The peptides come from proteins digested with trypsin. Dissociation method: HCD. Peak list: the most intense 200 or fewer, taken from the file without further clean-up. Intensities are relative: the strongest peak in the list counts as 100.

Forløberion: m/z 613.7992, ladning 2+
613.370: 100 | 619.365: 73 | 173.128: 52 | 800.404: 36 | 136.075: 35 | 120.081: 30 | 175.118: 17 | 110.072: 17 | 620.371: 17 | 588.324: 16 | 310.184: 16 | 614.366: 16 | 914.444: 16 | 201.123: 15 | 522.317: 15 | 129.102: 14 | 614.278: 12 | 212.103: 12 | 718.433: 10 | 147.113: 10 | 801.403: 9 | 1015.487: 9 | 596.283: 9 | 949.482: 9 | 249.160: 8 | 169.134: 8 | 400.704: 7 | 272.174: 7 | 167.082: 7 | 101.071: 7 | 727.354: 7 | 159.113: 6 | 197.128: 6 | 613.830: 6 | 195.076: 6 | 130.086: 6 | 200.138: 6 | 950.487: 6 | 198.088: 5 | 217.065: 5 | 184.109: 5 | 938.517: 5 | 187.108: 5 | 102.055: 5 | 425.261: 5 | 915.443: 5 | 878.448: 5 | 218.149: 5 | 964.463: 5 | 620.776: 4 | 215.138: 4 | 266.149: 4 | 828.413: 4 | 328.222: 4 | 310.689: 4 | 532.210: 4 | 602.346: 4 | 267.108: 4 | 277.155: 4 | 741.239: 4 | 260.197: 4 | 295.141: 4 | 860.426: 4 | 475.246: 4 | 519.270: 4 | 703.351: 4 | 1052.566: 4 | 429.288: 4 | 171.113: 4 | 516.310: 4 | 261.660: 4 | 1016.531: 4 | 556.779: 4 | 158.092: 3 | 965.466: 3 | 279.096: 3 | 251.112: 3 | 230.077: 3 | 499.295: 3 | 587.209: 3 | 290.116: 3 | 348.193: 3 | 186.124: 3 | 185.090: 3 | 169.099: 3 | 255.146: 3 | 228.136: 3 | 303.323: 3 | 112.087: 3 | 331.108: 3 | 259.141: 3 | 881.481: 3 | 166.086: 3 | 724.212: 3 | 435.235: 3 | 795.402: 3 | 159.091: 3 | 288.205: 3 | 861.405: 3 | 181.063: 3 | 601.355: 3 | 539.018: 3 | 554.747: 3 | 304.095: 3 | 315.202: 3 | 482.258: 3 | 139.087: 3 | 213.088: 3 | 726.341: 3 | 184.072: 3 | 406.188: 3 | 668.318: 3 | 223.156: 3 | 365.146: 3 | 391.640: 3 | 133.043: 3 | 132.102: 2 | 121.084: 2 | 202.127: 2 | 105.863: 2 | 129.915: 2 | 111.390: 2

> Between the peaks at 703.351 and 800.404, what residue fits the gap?
It works out to 97.053, which fits proline (P) (residue mass 97.053).

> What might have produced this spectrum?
{"NPTNPDWINR": "high, 99%"}

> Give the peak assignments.
112.087: immonium R-NH3
158.092: y1-NH3
159.091: immonium W
175.118: y1
184.109: a2
195.076: b2-NH3
212.103: b2
295.141: b3-H2O
400.704: y6^2
556.779: y9^2
588.324: y4
703.351: y5
800.404: y6
801.403: y6 M+1
914.444: y7
915.443: y7 M+1
1015.487: y8